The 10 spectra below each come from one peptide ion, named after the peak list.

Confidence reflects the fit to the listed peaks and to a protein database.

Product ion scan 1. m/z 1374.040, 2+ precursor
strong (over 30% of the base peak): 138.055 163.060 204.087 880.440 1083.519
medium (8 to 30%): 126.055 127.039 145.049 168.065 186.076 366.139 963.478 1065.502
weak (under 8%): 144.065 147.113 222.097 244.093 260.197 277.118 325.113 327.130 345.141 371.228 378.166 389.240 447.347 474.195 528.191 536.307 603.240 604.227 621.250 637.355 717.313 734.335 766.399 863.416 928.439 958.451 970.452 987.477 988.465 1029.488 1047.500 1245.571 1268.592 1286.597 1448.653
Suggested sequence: N[+1864.6342]ETFEIK isolated at M+2 0.90
Elemental formula: C109H177N11O69
Monoisotopic mass: 2744.0680 Da
Backbone bonds with an ion: 6 of 6
Measured neutral mass: 2746.065 Da (M+2 peak)
Order not fixed by the main ion series: none
Peaks accounted for:
m/z 147.113: y1
m/z 260.197: y2
m/z 389.240: y3
m/z 536.307: y4
m/z 637.355: y5
m/z 766.399: y6
m/z 244.093: b2
m/z 345.141: b3
m/z 621.250: b5
m/z 734.335: b6
m/z 371.228: y3-H2O
m/z 327.130: b3-H2O
m/z 474.195: b4-H2O
m/z 603.240: b5-H2O
m/z 604.227: b5-NH3
m/z 717.313: b6-NH3
m/z 138.055: HexNAc fragment
m/z 144.065: HexNAc fragment
m/z 168.065: HexNAc-2H2O
m/z 186.076: HexNAc-H2O
m/z 204.087: HexNAc
m/z 366.139: HexHexNAc
m/z 528.191: Hex2HexNAc
m/z 880.440: Y0
m/z 1083.519: Y1
m/z 1286.597: Y2
m/z 1448.653: Y3
m/z 277.118: internal FE
m/z 378.166: internal ETF

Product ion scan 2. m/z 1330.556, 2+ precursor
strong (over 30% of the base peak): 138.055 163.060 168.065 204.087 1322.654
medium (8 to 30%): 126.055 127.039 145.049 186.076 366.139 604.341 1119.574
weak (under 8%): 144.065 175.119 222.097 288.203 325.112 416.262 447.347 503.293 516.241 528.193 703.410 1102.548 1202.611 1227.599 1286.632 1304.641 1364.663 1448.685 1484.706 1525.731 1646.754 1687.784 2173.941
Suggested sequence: SSQN[+1540.5285]VTSQLR 0.90
Elemental formula: C102H174N18O63
Monoisotopic mass: 2659.0965 Da
Backbone bonds with an ion: 6 of 9
Measured neutral mass: 2659.097 Da
Order not fixed by the main ion series: S1-N4
Peaks accounted for:
m/z 175.119: y1
m/z 288.203: y2
m/z 416.262: y3
m/z 503.293: y4
m/z 604.341: y5
m/z 703.410: y6
m/z 516.241: b5
m/z 138.055: HexNAc fragment
m/z 144.065: HexNAc fragment
m/z 168.065: HexNAc-2H2O
m/z 186.076: HexNAc-H2O
m/z 204.087: HexNAc
m/z 366.139: HexHexNAc
m/z 528.193: Hex2HexNAc
m/z 1119.574: Y0
m/z 1322.654: Y1
m/z 1525.731: Y2
m/z 1687.784: Y3

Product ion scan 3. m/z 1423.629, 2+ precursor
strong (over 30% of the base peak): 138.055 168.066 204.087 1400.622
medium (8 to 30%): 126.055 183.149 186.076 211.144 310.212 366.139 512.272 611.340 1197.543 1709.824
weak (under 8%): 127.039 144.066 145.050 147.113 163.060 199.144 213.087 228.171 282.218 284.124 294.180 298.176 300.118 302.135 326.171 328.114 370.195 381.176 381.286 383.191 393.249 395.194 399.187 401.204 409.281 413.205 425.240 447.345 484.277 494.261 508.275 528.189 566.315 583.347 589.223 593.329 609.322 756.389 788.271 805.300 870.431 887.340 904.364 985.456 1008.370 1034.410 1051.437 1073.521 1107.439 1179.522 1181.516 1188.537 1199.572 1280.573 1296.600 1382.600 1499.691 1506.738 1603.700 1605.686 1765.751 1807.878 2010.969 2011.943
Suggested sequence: VSDPIVPDDNFTDVFK carrying about 1038 Da of N-glycan of unsettled composition 0.90
Measured neutral mass: 2845.243 Da
Peaks accounted for:
m/z 147.113: y1
m/z 294.180: y2
m/z 393.249: y3
m/z 508.275: y4
m/z 609.322: y5
m/z 756.389: y6
m/z 870.431: y7
m/z 985.456: y8
m/z 1197.543: y10
m/z 1296.600: y11
m/z 1506.738: y13
m/z 302.135: b3
m/z 399.187: b4
m/z 512.272: b5
m/z 611.340: b6
m/z 1199.572: b11
m/z 1179.522: y10-H2O
m/z 284.124: b3-H2O
m/z 381.176: b4-H2O
m/z 494.261: b5-H2O
m/z 593.329: b6-H2O
m/z 484.277: a5
m/z 583.347: a6
m/z 138.055: HexNAc fragment
m/z 144.066: HexNAc fragment
m/z 168.066: HexNAc-2H2O
m/z 186.076: HexNAc-H2O
m/z 204.087: HexNAc
m/z 366.139: HexHexNAc
m/z 528.189: Hex2HexNAc
m/z 1188.537: Y3²⁺
m/z 1807.878: Y0
m/z 2010.969: Y1
m/z 183.149: internal PI-CO
m/z 211.144: internal PI
m/z 213.087: internal DP
m/z 300.118: internal SDP
m/z 310.212: internal PIV
m/z 326.171: internal DPI
m/z 328.114: internal PDD
m/z 413.205: internal SDPI
m/z 425.240: internal DPIV
m/z 589.223: internal PDDNF

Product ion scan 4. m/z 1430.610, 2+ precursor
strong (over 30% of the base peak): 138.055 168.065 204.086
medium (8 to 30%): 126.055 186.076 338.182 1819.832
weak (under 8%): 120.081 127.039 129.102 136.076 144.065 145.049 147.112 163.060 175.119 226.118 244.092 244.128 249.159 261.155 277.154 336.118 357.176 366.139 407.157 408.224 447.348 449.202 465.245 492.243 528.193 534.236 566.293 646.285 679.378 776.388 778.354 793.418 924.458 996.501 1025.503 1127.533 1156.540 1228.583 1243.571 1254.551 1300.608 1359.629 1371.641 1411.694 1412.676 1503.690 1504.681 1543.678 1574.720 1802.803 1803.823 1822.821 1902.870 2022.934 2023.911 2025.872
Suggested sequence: LYGDAGSMTMNLTGFNK, glycosylated (about 1038 Da of glycan, composition uncertain), taking the precursor as the M+2 isotope peak 0.90
Measured neutral mass: 2859.205 Da
Peaks accounted for:
m/z 147.112: y1
m/z 261.155: y2
m/z 408.224: y3
m/z 465.245: y4
m/z 566.293: y5
m/z 679.378: y6
m/z 793.418: y7
m/z 924.458: y8
m/z 1025.503: y9
m/z 1156.540: y10
m/z 1243.571: y11
m/z 1300.608: y12
m/z 1371.641: y13
m/z 1543.678: y15
m/z 277.154: b2
m/z 449.202: b4
m/z 1254.551: b12
m/z 129.102: y1-H2O
m/z 244.128: y2-NH3
m/z 776.388: y7-NH3
m/z 646.285: b7-H2O
m/z 249.159: a2
m/z 138.055: HexNAc fragment
m/z 144.065: HexNAc fragment
m/z 168.065: HexNAc-2H2O
m/z 186.076: HexNAc-H2O
m/z 204.086: HexNAc
m/z 366.139: HexHexNAc
m/z 528.193: Hex2HexNAc
m/z 1819.832: Y0
m/z 2022.934: Y1
m/z 244.092: internal GDA
m/z 336.118: internal YGD
m/z 407.157: internal YGDA
m/z 120.081: imm F
m/z 136.076: imm Y

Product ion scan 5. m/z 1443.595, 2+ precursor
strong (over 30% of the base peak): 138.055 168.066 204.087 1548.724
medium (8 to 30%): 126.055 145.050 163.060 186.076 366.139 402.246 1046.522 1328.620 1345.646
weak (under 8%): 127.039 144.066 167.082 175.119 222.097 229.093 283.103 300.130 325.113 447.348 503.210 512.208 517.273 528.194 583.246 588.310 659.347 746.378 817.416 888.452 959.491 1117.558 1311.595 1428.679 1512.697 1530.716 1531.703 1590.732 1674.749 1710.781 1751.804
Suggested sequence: NN[+1540.5285]ASAAASAADNLR 0.90
Elemental formula: C110H184N22O67
Monoisotopic mass: 2885.1667 Da
Backbone bonds with an ion: 11 of 13
Measured neutral mass: 2885.175 Da
Order not fixed by the main ion series: N12-L13
Peaks accounted for:
m/z 175.119: y1
m/z 402.246: y3
m/z 517.273: y4
m/z 588.310: y5
m/z 659.347: y6
m/z 746.378: y7
m/z 817.416: y8
m/z 888.452: y9
m/z 959.491: y10
m/z 1046.522: y11
m/z 1117.558: y12
m/z 229.093: b2
m/z 300.130: b3
m/z 283.103: b3-NH3
m/z 512.208: b6-NH3
m/z 583.246: b7-NH3
m/z 138.055: HexNAc fragment
m/z 144.066: HexNAc fragment
m/z 168.066: HexNAc-2H2O
m/z 186.076: HexNAc-H2O
m/z 204.087: HexNAc
m/z 366.139: HexHexNAc
m/z 528.194: Hex2HexNAc
m/z 1345.646: Y0
m/z 1548.724: Y1
m/z 1751.804: Y2

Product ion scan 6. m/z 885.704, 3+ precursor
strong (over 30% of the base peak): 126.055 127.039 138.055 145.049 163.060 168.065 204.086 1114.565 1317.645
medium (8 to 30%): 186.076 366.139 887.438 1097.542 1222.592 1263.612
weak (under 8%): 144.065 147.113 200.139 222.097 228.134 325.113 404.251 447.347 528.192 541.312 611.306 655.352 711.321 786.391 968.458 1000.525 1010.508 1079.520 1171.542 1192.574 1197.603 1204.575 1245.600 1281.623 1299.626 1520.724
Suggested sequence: NITMNHTGVK plus an N-glycan of composition HexNAc2Hex7 (+1540.529 Da), site not determined 0.90
Measured neutral mass: 2654.090 Da
Peaks accounted for:
m/z 147.113: y1
m/z 404.251: y4
m/z 541.312: y5
m/z 655.352: y6
m/z 786.391: y7
m/z 887.438: y8
m/z 1000.525: y9
m/z 228.134: b2
m/z 711.321: b6
m/z 968.458: b9
m/z 200.139: a2
m/z 138.055: HexNAc fragment
m/z 144.065: HexNAc fragment
m/z 168.065: HexNAc-2H2O
m/z 186.076: HexNAc-H2O
m/z 204.086: HexNAc
m/z 366.139: HexHexNAc
m/z 528.192: Hex2HexNAc
m/z 1114.565: Y0
m/z 1317.645: Y1
m/z 1520.724: Y2

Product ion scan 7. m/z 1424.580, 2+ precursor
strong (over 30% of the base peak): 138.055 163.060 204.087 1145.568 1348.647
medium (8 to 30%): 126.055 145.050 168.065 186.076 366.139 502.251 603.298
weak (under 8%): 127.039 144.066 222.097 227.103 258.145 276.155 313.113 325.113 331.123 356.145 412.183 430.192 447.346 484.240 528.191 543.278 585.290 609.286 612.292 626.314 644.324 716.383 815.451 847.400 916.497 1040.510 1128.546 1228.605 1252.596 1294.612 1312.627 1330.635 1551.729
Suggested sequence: N[+1702.5813]DTVLTPEEK 0.90
Elemental formula: C112H186N14O70
Monoisotopic mass: 2847.1425 Da
Backbone bonds with an ion: 6 of 9
Measured neutral mass: 2847.145 Da
Order not fixed by the main ion series: N1-D2, P7-E8, E9-K10
Peaks accounted for:
m/z 276.155: y2
m/z 502.251: y4
m/z 603.298: y5
m/z 716.383: y6
m/z 815.451: y7
m/z 916.497: y8
m/z 331.123: b3
m/z 430.192: b4
m/z 543.278: b5
m/z 644.324: b6
m/z 258.145: y2-H2O
m/z 484.240: y4-H2O
m/z 585.290: y5-H2O
m/z 313.113: b3-H2O
m/z 412.183: b4-H2O
m/z 626.314: b6-H2O
m/z 138.055: HexNAc fragment
m/z 144.066: HexNAc fragment
m/z 168.065: HexNAc-2H2O
m/z 186.076: HexNAc-H2O
m/z 204.087: HexNAc
m/z 366.139: HexHexNAc
m/z 528.191: Hex2HexNAc
m/z 1145.568: Y0
m/z 1348.647: Y1
m/z 1551.729: Y2
m/z 227.103: internal PE
m/z 356.145: internal PEE

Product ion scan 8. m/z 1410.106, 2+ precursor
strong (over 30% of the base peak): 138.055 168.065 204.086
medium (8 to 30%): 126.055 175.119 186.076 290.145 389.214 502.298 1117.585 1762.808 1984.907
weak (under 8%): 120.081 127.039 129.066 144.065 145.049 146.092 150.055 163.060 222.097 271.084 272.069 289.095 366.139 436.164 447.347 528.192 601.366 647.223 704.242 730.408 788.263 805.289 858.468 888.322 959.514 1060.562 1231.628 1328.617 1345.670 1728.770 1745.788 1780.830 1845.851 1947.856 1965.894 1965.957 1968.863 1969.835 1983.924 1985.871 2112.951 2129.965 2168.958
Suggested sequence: QC[+57.0215]FNN[+1038.3751]GTTQEVIVDR 0.90
Elemental formula: C113H183N25O56S
Monoisotopic mass: 2818.1961 Da
Backbone bonds with an ion: 13 of 14
Measured neutral mass: 2818.197 Da
Order not fixed by the main ion series: Q1-C2
Peaks accounted for:
m/z 175.119: y1
m/z 290.145: y2
m/z 389.214: y3
m/z 502.298: y4
m/z 601.366: y5
m/z 730.408: y6
m/z 858.468: y7
m/z 959.514: y8
m/z 1060.562: y9
m/z 1117.585: y10
m/z 1231.628: y11
m/z 1345.670: y12
m/z 289.095: b2
m/z 436.164: b3
m/z 271.084: b2-H2O
m/z 272.069: b2-NH3
m/z 647.223: b5-NH3
m/z 704.242: b6-NH3
m/z 805.289: b7-NH3
m/z 138.055: HexNAc fragment
m/z 144.065: HexNAc fragment
m/z 168.065: HexNAc-2H2O
m/z 186.076: HexNAc-H2O
m/z 204.086: HexNAc
m/z 366.139: HexHexNAc
m/z 528.192: Hex2HexNAc
m/z 1780.830: Y0
m/z 2129.965: Y1+Fuc
m/z 120.081: imm F

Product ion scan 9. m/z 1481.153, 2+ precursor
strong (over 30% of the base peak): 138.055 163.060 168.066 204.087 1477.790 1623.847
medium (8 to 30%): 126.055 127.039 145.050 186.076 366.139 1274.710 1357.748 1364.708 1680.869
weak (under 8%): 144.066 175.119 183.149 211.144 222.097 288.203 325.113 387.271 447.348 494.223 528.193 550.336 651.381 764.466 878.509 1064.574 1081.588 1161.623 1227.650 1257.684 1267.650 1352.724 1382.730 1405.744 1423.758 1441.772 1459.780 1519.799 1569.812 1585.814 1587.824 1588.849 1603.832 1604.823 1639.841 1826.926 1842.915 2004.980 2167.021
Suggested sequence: LPADN[+1686.5864]LTYVLR 0.90
Elemental formula: C122H201N17O66
Monoisotopic mass: 2960.2895 Da
Backbone bonds with an ion: 9 of 10
Measured neutral mass: 2960.291 Da
Order not fixed by the main ion series: A3-D4
Peaks accounted for:
m/z 175.119: y1
m/z 288.203: y2
m/z 387.271: y3
m/z 550.336: y4
m/z 651.381: y5
m/z 764.466: y6
m/z 878.509: y7
m/z 1064.574: y9
m/z 1161.623: y10
m/z 211.144: b2
m/z 494.223: b5-NH3
m/z 183.149: a2
m/z 138.055: HexNAc fragment
m/z 144.066: HexNAc fragment
m/z 168.066: HexNAc-2H2O
m/z 186.076: HexNAc-H2O
m/z 204.087: HexNAc
m/z 366.139: HexHexNAc
m/z 528.193: Hex2HexNAc
m/z 1274.710: Y0
m/z 1477.790: Y1
m/z 1623.847: Y1+Fuc
m/z 1680.869: Y2
m/z 1826.926: Y2+Fuc
m/z 1842.915: Y3
m/z 2004.980: Y4
m/z 2167.021: Y5

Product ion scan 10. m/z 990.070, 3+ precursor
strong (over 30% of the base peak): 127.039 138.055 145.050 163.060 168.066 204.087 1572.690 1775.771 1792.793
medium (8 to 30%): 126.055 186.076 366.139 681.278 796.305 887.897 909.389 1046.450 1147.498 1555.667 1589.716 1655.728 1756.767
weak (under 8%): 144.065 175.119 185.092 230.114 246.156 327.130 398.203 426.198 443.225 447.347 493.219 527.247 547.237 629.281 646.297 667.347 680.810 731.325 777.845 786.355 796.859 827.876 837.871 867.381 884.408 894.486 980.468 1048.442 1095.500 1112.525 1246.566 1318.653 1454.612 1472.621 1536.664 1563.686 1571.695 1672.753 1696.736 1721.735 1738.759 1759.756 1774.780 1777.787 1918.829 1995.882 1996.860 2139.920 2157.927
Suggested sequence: QTN[+1378.4757]VTHIDGMSC[+57.0215]AR 0.90
Elemental formula: C114H190N24O63S2
Monoisotopic mass: 2967.1843 Da
Backbone bonds with an ion: 11 of 13
Measured neutral mass: 2967.188 Da
Order not fixed by the main ion series: G9-M10, S11-C12
Peaks accounted for:
m/z 175.119: y1
m/z 246.156: y2
m/z 493.219: y4
m/z 681.278: y6
m/z 796.305: y7
m/z 909.389: y8
m/z 1046.450: y9
m/z 1147.498: y10
m/z 1246.566: y11
m/z 680.810: y12²⁺
m/z 731.325: y13²⁺
m/z 230.114: b2
m/z 443.225: b4
m/z 327.130: b3-NH3
m/z 426.198: b4-NH3
m/z 527.247: b5-NH3
m/z 138.055: HexNAc fragment
m/z 144.065: HexNAc fragment
m/z 168.066: HexNAc-2H2O
m/z 186.076: HexNAc-H2O
m/z 204.087: HexNAc
m/z 366.139: HexHexNAc
m/z 1589.716: Y0
m/z 1792.793: Y1
m/z 1995.882: Y2
m/z 2157.927: Y3

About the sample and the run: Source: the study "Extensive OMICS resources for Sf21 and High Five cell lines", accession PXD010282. Species in the dataset: Spodoptera frugiperda and Trichoplusia ni. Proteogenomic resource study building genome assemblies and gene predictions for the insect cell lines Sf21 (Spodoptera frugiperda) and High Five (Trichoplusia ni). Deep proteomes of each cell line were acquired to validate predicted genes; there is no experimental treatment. Cell pellets lysed by sonication in RapiGest, reduced/alkylated, TCA precipitated, LysC/trypsin digested, HLB desalted, offline high-pH RP fractionation into 10 pooled fractions; nanoLC-MS/MS DDA HCD on Orbitrap Fusion Lumos. Enzymatic digestion was performed using trypsin. Where isotope peaks gave a fragment's charge, it was converted to its singly charged m/z.